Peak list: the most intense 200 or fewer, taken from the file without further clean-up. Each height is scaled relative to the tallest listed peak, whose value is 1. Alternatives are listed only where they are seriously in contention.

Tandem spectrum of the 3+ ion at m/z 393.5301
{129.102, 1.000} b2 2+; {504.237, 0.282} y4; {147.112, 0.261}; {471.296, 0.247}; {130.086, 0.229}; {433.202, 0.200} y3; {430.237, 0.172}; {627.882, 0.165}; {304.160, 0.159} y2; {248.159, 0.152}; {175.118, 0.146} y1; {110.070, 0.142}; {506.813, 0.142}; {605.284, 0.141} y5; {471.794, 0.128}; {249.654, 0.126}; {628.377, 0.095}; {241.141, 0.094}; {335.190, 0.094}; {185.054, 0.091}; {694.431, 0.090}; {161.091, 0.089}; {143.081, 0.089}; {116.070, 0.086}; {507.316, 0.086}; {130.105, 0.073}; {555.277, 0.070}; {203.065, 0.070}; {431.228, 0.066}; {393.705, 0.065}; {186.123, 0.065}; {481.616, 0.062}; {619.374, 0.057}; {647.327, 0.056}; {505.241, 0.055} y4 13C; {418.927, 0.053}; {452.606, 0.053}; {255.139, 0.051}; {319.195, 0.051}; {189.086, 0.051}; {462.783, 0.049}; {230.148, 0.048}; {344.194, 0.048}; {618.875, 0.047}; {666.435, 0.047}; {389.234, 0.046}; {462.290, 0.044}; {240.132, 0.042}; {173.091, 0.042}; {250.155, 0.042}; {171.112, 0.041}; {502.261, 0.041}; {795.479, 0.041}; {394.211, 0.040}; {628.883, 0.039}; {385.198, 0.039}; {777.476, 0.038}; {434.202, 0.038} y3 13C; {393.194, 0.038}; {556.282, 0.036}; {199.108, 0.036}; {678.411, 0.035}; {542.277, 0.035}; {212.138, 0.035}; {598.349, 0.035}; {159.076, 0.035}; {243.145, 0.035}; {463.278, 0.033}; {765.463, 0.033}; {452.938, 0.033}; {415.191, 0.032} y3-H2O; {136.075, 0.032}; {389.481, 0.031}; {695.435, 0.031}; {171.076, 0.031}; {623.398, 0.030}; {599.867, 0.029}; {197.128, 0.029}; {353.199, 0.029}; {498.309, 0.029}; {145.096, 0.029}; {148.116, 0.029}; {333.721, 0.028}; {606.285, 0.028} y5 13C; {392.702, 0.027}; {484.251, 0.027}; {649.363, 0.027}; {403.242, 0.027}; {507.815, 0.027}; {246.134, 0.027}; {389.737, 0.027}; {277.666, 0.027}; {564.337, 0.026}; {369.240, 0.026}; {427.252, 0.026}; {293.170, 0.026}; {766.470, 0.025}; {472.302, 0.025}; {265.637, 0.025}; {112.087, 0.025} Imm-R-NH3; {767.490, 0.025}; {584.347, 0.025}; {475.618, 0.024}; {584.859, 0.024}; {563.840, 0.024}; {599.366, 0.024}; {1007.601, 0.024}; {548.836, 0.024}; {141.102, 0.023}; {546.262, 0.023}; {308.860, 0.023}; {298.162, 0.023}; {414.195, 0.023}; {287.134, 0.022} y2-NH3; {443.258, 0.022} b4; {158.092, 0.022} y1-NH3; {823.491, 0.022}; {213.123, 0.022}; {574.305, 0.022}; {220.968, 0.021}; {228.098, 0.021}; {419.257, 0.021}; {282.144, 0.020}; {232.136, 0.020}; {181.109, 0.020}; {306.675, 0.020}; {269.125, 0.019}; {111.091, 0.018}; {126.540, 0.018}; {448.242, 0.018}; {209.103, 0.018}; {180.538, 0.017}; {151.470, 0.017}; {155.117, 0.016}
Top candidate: KKGEMTAEER, 0.99
PTMs: none
Chemical formula: C47H83N15O18S
Bonds covered: 7 of 9
From protein: Probable ATP-dependent RNA helicase DDX27 (DDX27, Q96GQ7)
Position in protein: 659-668
Measured neutral mass: 1177.568 Da
Order taken from the database: G3-E4

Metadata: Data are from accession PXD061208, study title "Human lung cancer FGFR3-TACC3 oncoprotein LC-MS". Sample species: Homo sapiens. The sample: strain: A549; material: cell lysate immunoprecipitate; extract: anti-FLAG immunoprecipitation. Digestion protease: trypsin. The fragmentation method was HCD, and the measurements were made on Orbitrap Exploris 480.